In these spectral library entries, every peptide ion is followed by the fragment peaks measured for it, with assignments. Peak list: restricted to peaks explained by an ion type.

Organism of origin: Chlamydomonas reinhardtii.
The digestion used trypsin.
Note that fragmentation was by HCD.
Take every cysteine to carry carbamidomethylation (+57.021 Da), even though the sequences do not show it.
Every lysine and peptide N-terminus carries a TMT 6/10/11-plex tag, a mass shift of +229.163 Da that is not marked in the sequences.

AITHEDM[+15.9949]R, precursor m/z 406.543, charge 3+
110.071 999 H immonium
112.087 53 R-NH3 immonium
157.108 37 y1-H2O
158.092 76 y1-NH3
175.118 159 y1
230.169 163 tag ion
239.113 45 internal-TH
258.155 601 y2-CH4SO
267.108 18 internal-HE
273.212 94 a1
301.206 284 b1
317.695 37 b4-H2O++
322.153 74 y2
326.701 80 b4++
364.124 15 internal-HED-H2O
373.181 99 y3-CH4SO
382.134 22 internal-HED
385.209 103 prec-CH4SO+++
386.295 63 a2
391.223 60 b5++
414.290 399 b2
448.735 63 b6++
487.344 52 a3
497.327 186 b3-H2O
502.224 239 y4-CH4SO
515.337 402 b3
566.222 21 y4
639.284 94 y5-CH4SO
652.396 19 b4
740.331 15 y6-CH4SO
Confidence: firm, 99%